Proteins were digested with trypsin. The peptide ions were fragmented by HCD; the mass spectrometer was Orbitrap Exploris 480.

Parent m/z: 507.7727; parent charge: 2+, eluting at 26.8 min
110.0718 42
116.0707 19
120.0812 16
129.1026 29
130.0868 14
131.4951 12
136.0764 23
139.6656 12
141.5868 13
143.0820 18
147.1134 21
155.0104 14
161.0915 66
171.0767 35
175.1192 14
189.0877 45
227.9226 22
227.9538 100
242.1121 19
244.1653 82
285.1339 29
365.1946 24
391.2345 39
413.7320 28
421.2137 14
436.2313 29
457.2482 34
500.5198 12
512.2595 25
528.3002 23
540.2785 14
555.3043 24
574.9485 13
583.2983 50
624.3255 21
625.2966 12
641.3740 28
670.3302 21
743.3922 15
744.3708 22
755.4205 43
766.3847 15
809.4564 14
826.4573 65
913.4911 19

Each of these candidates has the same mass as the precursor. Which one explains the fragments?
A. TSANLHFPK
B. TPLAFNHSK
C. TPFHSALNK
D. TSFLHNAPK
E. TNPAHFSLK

TSANLHFPK, labeled A.

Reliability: near certain
Matched peaks:
147.11: y1
244.17: y2
391.23: y3
641.37: y5
755.42: y6
826.46: y7
413.73: y7²⁺
913.49: y8
457.25: y8²⁺
189.09: b2
129.10: y1-H2O
130.09: y1-NH3
171.08: b2-H2O
242.11: b3-H2O
161.09: a2
285.13: internal-HF
365.19: internal-NLH
436.23: internal-ANLH
512.26: internal-NLHF
110.07: imm H
120.08: imm F